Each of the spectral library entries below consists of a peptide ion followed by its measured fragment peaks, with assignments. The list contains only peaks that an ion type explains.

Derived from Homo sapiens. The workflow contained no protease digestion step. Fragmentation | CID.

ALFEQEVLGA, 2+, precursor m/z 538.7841
260.160 <1887> [y(3)]
359.229 <2703> [y(4)]
461.241 <1756> [b(4)]
488.272 <3668> [y(5)]
589.297 <4674> [b(5)]
616.332 <995> [y(6)]
718.341 <3210> [b(6)]
817.409 <6639> [b(7)]
930.493 <9999> [b(8)]
987.513 <561> [b(9)]
Reliability: 99%

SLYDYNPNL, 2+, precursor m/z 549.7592
173.128 <659> [a(2)]
201.123 <544> [b(2)]
212.103 <478> [internal NP]
246.145 <192> [y(2)]
326.171 <680> [y(3)-NH3]
343.197 <6606> [y(3)]
364.187 <458> [b(3)]
439.230 <291> [y(4)-H2O]
440.213 <769> [y(4)-NH3]
457.240 <9999> [y(4)]
461.202 <388> [b(4)-H2O]
479.214 <742> [b(4)]
541.246 <207> [precursor-NH3 2+]
556.204 <109> [internal YDYN]
603.277 <170> [y(5)-NH3]
614.282 <454> [a(5)]
620.304 <540> [y(5)]
624.266 <1399> [b(5)-H2O]
642.277 <9350> [b(5)]
718.303 <171> [y(6)-NH3]
735.331 <617> [y(6)]
738.310 <831> [b(6)-H2O]
739.297 <690> [b(6)-NH3]
756.320 <7250> [b(6)]
853.374 <104> [b(7)]
880.384 <366> [y(7)-H2O]
881.370 <735> [y(7)-NH3]
898.394 <2167> [y(7)]
950.391 <173> [b(8)-NH3]
967.416 <1089> [b(8)]
Reliability: 99%

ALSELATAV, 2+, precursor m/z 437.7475
145.097 <208> [internal AT-CO]
173.092 <460> [internal AT]
189.123 <534> [y(2)]
290.171 <7401> [y(3)]
361.208 <3664> [y(4)]
401.203 <1434> [b(4)]
474.293 <1451> [y(5)]
514.286 <3258> [b(5)]
567.311 <379> [b(6)-H2O]
585.324 <9999> [b(6)]
672.359 <492> [y(7)-H2O]
686.369 <1623> [b(7)]
690.365 <840> [y(7)]
739.401 <1370> [b(8)-H2O]
757.408 <3664> [b(8)]
Reliability: 99%

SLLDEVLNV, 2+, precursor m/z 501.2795
173.128 <363> [a(2)]
201.123 <1147> [b(2)]
215.102 <890> [y(2)-NH3]
228.134 <1296> [internal LN]
232.129 <3452> [y(2)]
314.207 <843> [b(3)]
328.186 <756> [y(3)-NH3]
345.213 <7748> [y(3)]
429.234 <1117> [b(4)]
444.281 <5195> [y(4)]
540.266 <944> [b(5)-H2O]
558.276 <5019> [b(5)]
573.324 <839> [y(5)]
639.334 <1299> [b(6)-H2O]
657.345 <9999> [b(6)]
688.350 <788> [y(6)]
752.416 <990> [b(7)-H2O]
770.426 <6435> [b(7)]
801.433 <1784> [y(7)]
867.443 <965> [b(8)-NH3]
884.470 <5507> [b(8)]
Reliability: 99%

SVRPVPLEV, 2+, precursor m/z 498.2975
229.118 <730> [y(2)-H2O]
247.129 <173> [y(2)]
340.186 <148> [internal PLE]
343.208 <615> [b(3)]
375.237 <198> [b(7) 2+]
430.753 <571> [b(8)-H2O 2+]
439.758 <9999> [b(8) 2+]
457.265 <2739> [y(4)]
539.330 <3215> [b(5)]
653.385 <660> [y(6)]
749.469 <1623> [b(7)]
809.488 <185> [y(7)]
878.509 <1921> [b(8)]
Reliability: 99%